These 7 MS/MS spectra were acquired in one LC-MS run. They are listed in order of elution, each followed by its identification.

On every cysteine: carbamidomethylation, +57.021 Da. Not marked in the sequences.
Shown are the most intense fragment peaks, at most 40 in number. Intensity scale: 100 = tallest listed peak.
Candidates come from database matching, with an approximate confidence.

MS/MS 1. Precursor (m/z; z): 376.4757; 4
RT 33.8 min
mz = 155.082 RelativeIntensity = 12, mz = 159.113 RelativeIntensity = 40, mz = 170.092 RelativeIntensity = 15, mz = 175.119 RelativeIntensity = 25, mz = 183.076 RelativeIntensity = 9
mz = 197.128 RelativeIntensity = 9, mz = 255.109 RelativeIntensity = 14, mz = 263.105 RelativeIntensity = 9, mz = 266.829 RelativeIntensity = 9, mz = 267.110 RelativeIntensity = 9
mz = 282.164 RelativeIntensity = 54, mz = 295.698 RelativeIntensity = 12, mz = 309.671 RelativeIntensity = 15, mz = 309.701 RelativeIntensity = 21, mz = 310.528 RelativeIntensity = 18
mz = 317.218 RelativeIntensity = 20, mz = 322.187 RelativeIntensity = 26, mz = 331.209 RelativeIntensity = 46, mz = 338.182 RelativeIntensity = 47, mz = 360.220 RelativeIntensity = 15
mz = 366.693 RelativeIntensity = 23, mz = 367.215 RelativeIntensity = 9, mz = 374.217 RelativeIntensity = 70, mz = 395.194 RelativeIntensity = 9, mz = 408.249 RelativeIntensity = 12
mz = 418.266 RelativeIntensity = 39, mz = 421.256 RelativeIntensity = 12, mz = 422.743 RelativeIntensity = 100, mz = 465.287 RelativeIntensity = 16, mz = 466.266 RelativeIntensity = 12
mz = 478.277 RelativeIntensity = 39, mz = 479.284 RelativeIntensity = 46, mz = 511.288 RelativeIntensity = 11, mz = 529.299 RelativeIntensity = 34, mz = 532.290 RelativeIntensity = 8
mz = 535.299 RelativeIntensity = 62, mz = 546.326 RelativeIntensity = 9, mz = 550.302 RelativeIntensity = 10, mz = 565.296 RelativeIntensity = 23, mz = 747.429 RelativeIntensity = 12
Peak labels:
422.743: b7²⁺
374.217: b6²⁺
282.164: b7³⁺
479.284: b8²⁺
159.113: y3²⁺
418.266: y4
529.299: y5-NH3
317.218: y3
747.429: b6
197.128: PV internal
546.326: y5
267.110: HE internal
First choice: RKPVHEPLQTGIK
P(correct): 0.99
Runners-up: n/a
Theoretical neutral mass: 1501.8729 Da

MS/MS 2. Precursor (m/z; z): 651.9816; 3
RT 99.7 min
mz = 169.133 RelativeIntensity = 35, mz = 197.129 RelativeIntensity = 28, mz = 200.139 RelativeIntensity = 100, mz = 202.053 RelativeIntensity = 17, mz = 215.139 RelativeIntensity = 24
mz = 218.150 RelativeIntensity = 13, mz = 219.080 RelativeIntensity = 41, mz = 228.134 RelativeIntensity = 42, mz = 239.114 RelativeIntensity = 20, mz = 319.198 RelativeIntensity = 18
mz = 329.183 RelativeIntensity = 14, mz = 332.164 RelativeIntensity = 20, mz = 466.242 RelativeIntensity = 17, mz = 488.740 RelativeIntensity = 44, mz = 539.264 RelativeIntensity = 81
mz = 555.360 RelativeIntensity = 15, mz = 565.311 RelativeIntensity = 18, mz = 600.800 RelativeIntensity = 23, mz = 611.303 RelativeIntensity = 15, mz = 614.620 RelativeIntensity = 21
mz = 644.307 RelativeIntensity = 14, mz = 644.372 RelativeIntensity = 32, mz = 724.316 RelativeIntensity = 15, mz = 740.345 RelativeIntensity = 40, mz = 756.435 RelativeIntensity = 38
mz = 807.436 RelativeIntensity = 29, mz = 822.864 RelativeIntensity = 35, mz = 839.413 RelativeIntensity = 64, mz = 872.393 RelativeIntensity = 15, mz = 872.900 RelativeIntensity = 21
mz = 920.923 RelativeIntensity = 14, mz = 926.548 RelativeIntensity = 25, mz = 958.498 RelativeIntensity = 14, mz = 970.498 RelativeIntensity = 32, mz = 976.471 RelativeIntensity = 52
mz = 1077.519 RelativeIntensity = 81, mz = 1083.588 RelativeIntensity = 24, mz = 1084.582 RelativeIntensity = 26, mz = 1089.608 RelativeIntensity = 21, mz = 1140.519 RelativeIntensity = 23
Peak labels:
822.864: y14²⁺
1140.519: y10
872.900: y15²⁺ 13C
872.393: y15²⁺
724.316: y6
920.923: y16²⁺
First choice: IPVFYGHSESISMETEK
P(correct): 0.90
Runners-up: n/a
Theoretical neutral mass: 1952.9190 Da
Probable second peptide in the scan: AM[Oxidation]IYYPLTTGR, 2+, precursor 651.33. Ions: b2 219.080, b3 332.164, y6 644.372, y7 807.436, y8 970.498, y9 1083.588

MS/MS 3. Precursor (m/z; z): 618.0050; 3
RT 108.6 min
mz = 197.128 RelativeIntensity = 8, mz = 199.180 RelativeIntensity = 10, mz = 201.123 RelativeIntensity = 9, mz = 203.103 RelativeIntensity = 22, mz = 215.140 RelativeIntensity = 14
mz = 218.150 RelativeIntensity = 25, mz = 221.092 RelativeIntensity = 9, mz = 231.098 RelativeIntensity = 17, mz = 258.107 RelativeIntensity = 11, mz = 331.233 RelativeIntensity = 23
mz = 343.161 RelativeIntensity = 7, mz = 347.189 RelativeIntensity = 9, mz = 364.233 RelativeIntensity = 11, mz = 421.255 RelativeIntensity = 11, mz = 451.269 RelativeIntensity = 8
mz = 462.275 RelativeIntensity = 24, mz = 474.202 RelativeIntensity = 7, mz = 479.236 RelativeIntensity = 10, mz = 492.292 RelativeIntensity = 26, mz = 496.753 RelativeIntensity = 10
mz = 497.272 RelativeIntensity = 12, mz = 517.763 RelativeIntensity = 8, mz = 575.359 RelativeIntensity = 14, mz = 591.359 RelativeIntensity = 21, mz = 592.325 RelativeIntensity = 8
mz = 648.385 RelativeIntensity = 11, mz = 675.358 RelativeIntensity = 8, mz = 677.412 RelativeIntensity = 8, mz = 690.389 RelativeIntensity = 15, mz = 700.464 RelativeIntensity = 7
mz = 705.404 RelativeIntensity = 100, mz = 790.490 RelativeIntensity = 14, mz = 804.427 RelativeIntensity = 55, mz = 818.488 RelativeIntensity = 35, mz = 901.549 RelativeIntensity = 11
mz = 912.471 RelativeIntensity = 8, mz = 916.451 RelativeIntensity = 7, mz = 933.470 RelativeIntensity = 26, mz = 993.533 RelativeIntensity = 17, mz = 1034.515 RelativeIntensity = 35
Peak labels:
705.404: b8
804.427: y7
1034.515: y9
818.488: b9
933.470: y8
492.292: b5
218.150: y2
462.275: y4
331.233: y3
203.103: TE-CO internal
591.359: b6
231.098: TE internal
690.389: y6
575.359: y5
790.490: a9
215.140: IT internal
364.233: b3
648.385: b7
421.255: b4
199.180: a2
201.123: y2-NH3
197.128: IT-H2O internal
517.763: y9²⁺
451.269: b10-H2O²⁺
677.412: a8
343.161: NDI internal
916.451: y8-NH3
474.202: NDIM internal
First choice: IIHGAVGGITENDIMLAK
P(correct): 0.99
Runners-up: n/a
Theoretical neutral mass: 1850.9924 Da

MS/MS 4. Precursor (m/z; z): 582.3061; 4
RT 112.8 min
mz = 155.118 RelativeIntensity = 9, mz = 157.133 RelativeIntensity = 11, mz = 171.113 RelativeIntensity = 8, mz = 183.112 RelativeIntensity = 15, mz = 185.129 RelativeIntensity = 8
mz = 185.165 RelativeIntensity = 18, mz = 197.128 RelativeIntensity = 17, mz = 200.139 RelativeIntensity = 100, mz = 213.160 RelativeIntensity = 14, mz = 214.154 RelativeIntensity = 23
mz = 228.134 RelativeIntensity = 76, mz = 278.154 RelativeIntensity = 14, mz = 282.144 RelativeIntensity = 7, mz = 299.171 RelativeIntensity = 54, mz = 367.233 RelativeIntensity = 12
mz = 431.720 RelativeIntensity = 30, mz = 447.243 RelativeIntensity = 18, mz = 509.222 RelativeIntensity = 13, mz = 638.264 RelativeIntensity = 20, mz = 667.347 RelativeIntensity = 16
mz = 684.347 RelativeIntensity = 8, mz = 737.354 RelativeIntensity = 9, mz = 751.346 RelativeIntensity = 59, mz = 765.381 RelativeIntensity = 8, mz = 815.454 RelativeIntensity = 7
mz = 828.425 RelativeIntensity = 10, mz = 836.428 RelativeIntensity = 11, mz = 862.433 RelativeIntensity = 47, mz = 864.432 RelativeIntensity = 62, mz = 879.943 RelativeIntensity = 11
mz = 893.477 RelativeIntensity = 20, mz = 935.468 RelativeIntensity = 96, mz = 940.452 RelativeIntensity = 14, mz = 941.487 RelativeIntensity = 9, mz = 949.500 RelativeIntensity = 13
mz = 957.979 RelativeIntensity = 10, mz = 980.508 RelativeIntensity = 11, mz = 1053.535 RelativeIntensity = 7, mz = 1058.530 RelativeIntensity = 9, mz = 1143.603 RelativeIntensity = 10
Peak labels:
228.134: GIG internal
299.171: b3
862.433: y7
431.720: y7²⁺
214.154: a2
667.347: b13-H2O²⁺
278.154: y2
879.943: y15²⁺
828.425: b8-H2O
1143.603: y10
957.979: y17²⁺
684.347: y12²⁺
765.381: y6
282.144: b3-NH3
First choice: QIGIGVYDIHSPAIPTKEEMK
P(correct): 0.90
Runners-up: n/a
Theoretical neutral mass: 2325.2039 Da

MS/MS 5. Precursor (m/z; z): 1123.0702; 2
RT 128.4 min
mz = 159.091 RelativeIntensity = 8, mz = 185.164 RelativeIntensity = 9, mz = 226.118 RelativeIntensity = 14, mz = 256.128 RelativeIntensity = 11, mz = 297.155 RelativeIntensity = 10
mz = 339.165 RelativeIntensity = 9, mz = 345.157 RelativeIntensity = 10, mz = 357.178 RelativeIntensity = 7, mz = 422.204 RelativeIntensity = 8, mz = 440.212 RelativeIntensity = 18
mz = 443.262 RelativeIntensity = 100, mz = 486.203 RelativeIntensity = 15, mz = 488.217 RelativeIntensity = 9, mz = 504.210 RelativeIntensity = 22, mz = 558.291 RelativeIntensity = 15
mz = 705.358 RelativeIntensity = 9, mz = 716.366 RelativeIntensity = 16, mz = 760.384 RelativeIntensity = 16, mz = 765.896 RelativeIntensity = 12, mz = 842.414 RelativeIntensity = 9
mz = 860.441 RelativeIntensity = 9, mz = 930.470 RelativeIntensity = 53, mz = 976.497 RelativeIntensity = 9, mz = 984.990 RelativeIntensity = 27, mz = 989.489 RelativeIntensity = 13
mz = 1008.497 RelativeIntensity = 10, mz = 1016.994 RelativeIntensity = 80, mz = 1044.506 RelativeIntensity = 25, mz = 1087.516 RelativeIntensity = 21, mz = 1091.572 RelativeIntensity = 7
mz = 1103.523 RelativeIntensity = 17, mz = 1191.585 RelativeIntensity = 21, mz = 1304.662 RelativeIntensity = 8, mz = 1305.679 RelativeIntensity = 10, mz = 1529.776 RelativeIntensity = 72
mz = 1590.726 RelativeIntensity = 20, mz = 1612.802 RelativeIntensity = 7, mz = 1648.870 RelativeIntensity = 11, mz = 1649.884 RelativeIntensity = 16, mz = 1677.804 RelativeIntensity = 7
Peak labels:
443.262: y4
1016.994: y18²⁺
1529.776: y13
930.470: y8
984.990: y18-CH4SO²⁺
1044.506: y9
504.210: PGTTM[Oxidation] internal
1191.585: y10
716.366: b7
558.291: y5
226.118: PQ internal
256.128: PGT internal
297.155: PQA internal
185.164: a2
705.358: y6
488.217: PQFD internal
1304.662: y11
357.178: PGTT internal
First choice: VLPGTTM[Oxidation]PQLFNPQFDPQAK
P(correct): 0.90
Runners-up: n/a
Theoretical neutral mass: 2244.1249 Da

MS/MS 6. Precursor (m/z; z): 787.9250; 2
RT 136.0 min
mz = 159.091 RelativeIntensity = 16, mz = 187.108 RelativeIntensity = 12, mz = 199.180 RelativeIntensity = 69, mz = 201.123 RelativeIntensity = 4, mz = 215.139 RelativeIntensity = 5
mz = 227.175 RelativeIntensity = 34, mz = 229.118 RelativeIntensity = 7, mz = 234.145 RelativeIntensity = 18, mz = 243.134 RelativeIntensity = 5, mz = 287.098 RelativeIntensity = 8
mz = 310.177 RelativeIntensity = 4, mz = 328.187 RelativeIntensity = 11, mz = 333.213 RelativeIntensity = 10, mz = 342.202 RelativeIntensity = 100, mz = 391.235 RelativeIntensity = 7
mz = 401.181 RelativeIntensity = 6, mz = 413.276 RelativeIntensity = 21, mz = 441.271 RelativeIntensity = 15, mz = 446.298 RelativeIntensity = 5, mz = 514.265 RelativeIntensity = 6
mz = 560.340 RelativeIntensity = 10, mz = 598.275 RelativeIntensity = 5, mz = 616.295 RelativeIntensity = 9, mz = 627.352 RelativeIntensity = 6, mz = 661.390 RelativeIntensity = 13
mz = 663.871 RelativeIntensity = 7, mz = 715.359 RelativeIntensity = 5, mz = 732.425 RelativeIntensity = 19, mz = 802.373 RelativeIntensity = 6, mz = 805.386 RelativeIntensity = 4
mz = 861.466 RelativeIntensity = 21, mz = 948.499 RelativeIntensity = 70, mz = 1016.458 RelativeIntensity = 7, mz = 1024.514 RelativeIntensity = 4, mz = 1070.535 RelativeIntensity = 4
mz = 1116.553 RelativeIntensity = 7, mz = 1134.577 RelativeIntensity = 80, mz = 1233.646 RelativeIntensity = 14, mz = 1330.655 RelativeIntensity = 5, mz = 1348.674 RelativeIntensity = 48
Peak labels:
342.202: b3
1134.577: y10
948.499: y9
199.180: a2
1348.674: y12
227.175: b2
413.276: a4
861.466: y8
732.425: y7
234.145: y2
159.091: W immonium
441.271: b4
1233.646: y11
661.390: y6
187.108: VS internal
328.187: IDV internal
333.213: y3
560.340: y5
229.118: ID internal
627.352: b5
514.265: IDVW internal
401.181: DVW internal
1330.655: y12-H2O
446.298: y4
201.123: ID-CO internal
First choice: IIDVWSEATNLVSK
P(correct): 0.99
Runners-up: n/a
Theoretical neutral mass: 1573.8352 Da

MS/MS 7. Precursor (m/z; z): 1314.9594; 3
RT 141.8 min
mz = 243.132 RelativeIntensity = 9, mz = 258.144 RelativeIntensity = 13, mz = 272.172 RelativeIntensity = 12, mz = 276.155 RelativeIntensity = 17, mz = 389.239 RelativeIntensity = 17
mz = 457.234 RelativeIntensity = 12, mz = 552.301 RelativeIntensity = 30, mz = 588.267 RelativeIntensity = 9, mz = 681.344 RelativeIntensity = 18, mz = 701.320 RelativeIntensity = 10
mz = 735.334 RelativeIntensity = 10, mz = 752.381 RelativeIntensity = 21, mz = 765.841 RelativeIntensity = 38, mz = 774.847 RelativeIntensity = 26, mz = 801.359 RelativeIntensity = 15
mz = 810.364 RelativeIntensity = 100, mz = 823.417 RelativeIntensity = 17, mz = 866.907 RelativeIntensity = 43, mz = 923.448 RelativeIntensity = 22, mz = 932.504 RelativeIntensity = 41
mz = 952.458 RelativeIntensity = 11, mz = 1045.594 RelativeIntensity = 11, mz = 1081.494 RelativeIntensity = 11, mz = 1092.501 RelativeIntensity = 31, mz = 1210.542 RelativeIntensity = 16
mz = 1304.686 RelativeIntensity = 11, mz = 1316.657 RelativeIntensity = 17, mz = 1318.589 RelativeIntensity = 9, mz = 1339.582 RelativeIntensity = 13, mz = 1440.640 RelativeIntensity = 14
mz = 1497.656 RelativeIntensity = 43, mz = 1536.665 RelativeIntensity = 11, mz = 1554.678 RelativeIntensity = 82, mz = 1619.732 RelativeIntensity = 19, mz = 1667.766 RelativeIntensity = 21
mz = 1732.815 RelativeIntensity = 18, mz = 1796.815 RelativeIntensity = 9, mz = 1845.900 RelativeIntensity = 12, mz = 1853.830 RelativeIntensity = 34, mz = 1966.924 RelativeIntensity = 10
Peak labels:
810.364: b14²⁺
1554.678: y14
866.907: b15²⁺
1497.656: y13
765.841: b13-H2O²⁺
1853.830: y17
1092.501: b9
552.301: y4
774.847: b13²⁺
923.448: b16²⁺
752.381: y6
1667.766: y15
1619.732: b14
681.344: y5
1732.815: b15
389.239: y3
823.417: y7
276.155: y2
1210.542: y10
801.359: b14-H2O²⁺
1440.640: y12
258.144: y2-H2O
1339.582: y11
1845.900: b16
457.234: b4
1081.494: y9
952.458: y8
1536.665: y14-H2O
735.334: b6
701.320: b12-H2O²⁺
1966.924: y18
1318.589: b11
588.267: b5
243.132: IE internal
1796.815: y16
First choice: DVIEMFNKDPETEAILMIGEIGGTEEEEAAEYIEK
P(correct): 0.90
Runners-up: n/a
Theoretical neutral mass: 3941.8326 Da

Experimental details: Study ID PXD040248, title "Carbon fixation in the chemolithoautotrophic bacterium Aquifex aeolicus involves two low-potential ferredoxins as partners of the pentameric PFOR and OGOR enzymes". The origin of the sample is Aquifex aeolicus. Sample conditions: strain: VF5; material: cells; medium: SME mineral medium with thiosulfate under H2/CO2; time: late exponential phase; extract: total protein extract (5% SDS), S-Trap digestion. Proteins were subjected to digestion with trypsin. Mass spectrometer Q Exactive, fragmentation HCD.